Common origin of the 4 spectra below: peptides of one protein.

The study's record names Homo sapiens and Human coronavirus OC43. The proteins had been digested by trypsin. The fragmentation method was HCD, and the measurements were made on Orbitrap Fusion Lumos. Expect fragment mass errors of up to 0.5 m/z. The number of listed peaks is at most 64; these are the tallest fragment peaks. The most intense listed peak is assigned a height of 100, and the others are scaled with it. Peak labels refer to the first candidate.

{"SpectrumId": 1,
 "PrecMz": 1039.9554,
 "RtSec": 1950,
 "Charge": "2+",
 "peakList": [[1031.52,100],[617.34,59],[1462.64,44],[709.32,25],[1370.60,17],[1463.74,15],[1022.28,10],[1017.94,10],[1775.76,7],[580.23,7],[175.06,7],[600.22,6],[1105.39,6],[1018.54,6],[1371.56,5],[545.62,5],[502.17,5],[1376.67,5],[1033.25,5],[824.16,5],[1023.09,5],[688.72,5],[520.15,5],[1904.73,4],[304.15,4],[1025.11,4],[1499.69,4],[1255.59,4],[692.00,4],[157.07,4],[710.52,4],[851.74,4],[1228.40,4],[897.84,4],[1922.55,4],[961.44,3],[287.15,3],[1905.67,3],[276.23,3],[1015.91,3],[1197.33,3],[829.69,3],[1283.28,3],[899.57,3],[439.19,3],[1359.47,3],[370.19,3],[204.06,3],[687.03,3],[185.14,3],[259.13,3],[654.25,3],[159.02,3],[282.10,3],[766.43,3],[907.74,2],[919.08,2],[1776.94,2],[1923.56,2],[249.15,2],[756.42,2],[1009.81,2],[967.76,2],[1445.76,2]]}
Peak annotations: 175.06 [y1], 580.23 [y5], 709.32 [y6], 1228.40 [y11], 1462.64 [y13], 1775.76 [y16], 304.15 [b2], 502.17 [b4], 617.34 [b5], 1255.59 [b11], 1370.60 [b12], 1499.69 [b13], 157.07 [y1-H2O], 287.15 [b2-NH3], 600.22 [b5-NH3], 276.23 [a2], 1022.28 [b9-NH3 or y9-H2O], 1371.56 [b12 isotope], 1463.74 [y13 isotope], 1776.94 [y16 isotope]
Top candidate: RFPTDYASTSEDEFGSNR
Probability correct: 99%

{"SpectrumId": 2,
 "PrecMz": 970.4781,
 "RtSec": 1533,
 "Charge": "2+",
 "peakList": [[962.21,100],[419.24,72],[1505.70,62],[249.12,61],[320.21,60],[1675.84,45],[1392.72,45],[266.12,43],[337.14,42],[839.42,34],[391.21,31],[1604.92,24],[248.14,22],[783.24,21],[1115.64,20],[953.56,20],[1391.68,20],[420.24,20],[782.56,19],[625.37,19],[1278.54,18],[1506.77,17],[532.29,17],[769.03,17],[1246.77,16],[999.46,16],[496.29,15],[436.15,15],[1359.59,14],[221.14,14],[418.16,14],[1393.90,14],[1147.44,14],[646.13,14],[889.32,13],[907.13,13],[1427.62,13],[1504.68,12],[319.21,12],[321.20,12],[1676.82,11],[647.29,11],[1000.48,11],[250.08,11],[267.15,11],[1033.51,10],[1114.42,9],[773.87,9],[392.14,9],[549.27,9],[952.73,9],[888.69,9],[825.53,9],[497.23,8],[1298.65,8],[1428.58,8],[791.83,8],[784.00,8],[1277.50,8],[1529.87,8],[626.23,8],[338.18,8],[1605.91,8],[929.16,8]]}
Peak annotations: 496.29 [y4], 625.37 [y5], 999.46 [y9], 1114.42 [y10], 1277.50 [y11], 1391.68 [y12], 1504.68 [y13], 266.12 [b2], 337.14 [b3], 436.15 [b4], 549.27 [b5], 248.14 [b2-H2O], 249.12 [b2-NH3], 319.21 [b3-H2O], 320.21 [b3-NH3], 418.16 [b4-H2O], 419.24 [b4-NH3], 532.29 [b5-NH3], 1298.65 [b12-NH3], 1427.62 [b13-NH3], 420.24 [b4-NH3 isotope], 626.23 [y5 isotope], 1000.48 [y9 isotope], 1428.58 [b13-NH3 isotope]
Top candidate: QHAVINYDASTDEHLVK
Probability correct: 99%

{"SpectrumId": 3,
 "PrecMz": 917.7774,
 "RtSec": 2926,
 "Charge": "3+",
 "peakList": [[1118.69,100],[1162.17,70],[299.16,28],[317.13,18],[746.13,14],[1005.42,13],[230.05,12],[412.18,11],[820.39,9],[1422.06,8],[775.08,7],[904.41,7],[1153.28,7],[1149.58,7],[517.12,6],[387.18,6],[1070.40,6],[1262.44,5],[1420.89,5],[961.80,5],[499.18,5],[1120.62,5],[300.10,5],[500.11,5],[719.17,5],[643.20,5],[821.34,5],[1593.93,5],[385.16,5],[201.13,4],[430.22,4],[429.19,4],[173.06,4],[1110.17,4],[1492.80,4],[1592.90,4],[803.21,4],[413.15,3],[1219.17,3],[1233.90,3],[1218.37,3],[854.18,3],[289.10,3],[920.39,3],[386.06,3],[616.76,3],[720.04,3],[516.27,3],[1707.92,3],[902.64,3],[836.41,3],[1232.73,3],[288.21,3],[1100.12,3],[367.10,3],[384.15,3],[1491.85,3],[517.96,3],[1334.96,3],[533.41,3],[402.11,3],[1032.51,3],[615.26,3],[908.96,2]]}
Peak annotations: 533.41 [y4], 820.39 [y7], 1032.51 [y9], 1232.73 [y11], 1420.89 [y13], 1491.85 [y14], 1592.90 [y15], 1707.92 [y16], 961.80 [y18^2], 1005.42 [y19^2], 1218.37 [y23^2], 230.05 [b2], 317.13 [b3], 430.22 [b4], 517.12 [b5], 516.27 [y4-NH3], 299.16 [b3-H2O], 412.18 [b4-H2O], 499.18 [b5-H2O], 289.10 [a3], 746.13 [y21^3 or y14^2], 517.96 [b5 isotope], 821.34 [y7 isotope]
Top candidate: DNSISPESDVDTASTISLVTGETERK
Probability correct: 99%

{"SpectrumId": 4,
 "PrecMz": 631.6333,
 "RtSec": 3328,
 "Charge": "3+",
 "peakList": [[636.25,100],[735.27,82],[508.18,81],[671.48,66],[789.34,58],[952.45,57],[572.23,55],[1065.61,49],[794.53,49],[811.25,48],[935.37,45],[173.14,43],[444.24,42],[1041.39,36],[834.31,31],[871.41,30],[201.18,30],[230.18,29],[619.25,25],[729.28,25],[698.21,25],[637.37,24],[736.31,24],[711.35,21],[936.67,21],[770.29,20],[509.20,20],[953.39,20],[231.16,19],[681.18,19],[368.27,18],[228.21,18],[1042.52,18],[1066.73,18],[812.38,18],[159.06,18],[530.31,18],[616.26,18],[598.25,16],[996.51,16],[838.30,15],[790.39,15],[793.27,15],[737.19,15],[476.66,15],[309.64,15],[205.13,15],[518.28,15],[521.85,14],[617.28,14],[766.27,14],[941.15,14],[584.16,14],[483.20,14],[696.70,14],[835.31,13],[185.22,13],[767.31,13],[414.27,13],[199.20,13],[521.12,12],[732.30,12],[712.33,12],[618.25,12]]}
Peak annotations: 508.18 [y4], 636.25 [y5], 735.27 [y6], 834.31 [y7], 935.37 [y8], 598.25 [y10^2], 205.13 [b2], 483.20 [b4], 584.16 [b5], 698.21 [b6], 811.25 [b7], 530.31 [b9^2], 681.18 [b6-NH3], 793.27 [b7-H2O], 1041.39 [b9-H2O], 368.27 [y6^2 or b3], 509.20 [y4 isotope], 637.37 [y5 isotope], 736.31 [y6 isotope], 812.38 [b7 isotope], 835.31 [y7 isotope], 1042.52 [b9-H2O isotope]
Top candidate: FGYDTNLFTVVQGEM(ox)R
Probability correct: 99%

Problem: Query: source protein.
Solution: Centrosomal protein of 170 kDa (CEP170, Q5SW79, Homo sapiens).